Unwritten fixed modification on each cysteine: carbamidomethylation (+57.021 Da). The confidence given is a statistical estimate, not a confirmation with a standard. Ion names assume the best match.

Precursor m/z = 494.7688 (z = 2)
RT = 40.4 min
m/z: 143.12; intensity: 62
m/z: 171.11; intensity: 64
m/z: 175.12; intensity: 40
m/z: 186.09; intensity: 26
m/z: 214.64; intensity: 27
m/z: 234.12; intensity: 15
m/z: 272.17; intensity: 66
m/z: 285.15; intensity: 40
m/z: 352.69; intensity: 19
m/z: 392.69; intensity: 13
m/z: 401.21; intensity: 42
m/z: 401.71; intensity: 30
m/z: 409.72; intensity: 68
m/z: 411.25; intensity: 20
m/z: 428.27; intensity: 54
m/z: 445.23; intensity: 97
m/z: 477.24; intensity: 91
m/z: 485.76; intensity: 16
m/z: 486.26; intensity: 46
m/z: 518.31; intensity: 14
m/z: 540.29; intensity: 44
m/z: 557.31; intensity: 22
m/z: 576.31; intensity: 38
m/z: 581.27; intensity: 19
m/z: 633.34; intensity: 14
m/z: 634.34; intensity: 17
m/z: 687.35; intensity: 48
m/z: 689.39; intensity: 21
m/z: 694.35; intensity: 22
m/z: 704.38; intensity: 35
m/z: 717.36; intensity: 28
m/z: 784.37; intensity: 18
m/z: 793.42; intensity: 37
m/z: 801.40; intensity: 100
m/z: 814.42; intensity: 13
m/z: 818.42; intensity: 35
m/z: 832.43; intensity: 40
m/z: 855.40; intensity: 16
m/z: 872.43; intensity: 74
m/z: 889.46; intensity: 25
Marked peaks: 175.12 y1+ +R, 272.17 y2+ +P, 428.27 y3+ +R, 557.31 y4+ +E, 704.38 y5+ +F, 352.69 y5++, 818.42 y6+ +N, 409.72 y6++, 889.46 y7+ +A, 445.23 y7++, 171.11 b2+ +VA, 285.15 b3+ +N, 717.36 b6+ +FER, 814.42 b7+ +P, 411.25 y3-NH3+, 540.29 y4-NH3+, 687.35 y5-NH3+, 801.40 y6-NH3+, 401.21 y6-NH3++, 872.43 y7-NH3+, 143.12 a2+, 485.76 precursor-H2O++, 486.26 precursor-NH3++, 186.09 internal-AN
Potential peptides:
  VANFERPR (99%)
Modified residues: none
Calculated monoisotopic mass: 987.5250 Da
Bonds covered: 7 of 7
Residues whose order the peaks leave open: none

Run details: Sample from Homo sapiens. Fragmentation method: HCD.